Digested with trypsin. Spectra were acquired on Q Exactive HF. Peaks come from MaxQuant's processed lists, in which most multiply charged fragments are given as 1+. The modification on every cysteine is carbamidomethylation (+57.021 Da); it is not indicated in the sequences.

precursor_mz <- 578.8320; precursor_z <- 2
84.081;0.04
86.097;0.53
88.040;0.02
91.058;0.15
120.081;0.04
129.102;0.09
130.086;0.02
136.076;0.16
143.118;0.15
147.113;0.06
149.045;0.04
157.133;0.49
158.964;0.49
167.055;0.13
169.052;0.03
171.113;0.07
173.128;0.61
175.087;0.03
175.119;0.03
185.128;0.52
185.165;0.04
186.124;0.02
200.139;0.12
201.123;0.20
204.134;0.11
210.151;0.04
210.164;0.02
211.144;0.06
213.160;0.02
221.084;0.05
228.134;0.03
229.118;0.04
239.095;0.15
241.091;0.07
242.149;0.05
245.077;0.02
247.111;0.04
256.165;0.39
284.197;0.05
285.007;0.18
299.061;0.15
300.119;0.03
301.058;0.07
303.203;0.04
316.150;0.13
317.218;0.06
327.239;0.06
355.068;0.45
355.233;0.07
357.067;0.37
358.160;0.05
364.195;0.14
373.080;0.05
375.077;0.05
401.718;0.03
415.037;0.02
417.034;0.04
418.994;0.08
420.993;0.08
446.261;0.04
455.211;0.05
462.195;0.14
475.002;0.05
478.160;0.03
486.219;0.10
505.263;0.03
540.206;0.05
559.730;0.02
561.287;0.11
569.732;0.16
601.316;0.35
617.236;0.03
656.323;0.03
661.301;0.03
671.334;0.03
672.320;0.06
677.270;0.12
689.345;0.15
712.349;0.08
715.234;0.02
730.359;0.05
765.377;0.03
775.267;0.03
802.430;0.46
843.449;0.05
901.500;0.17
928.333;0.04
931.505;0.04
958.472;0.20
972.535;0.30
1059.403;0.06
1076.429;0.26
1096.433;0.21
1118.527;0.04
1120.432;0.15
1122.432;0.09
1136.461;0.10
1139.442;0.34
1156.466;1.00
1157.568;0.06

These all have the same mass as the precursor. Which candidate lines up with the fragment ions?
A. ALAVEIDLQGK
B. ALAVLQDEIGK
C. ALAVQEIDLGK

B: ALAVLQDEIGK. b and y ion matches: 9 for A, 13 for B and 10 for C.

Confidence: 0.99
Peak labels: Imm-K-NH3 84.08, Imm-L/I 86.10, Imm-D 88.04, y1-H2O 129.10, y1-NH3 130.09, y1 147.11, a2 157.13, b2 185.13, y2-H2O 186.12, y2 204.13, b3 256.17, int(LAV) 284.20, y3 317.22, a4 327.24, b4 355.23, int(DEI) 358.16, y7++ 401.72, y4 446.26, int(LQDE) 486.22, y5 561.29, y6-H2O 671.33, y6-NH3 672.32, y6 689.35, y7 802.43, y8 901.50, y9 972.54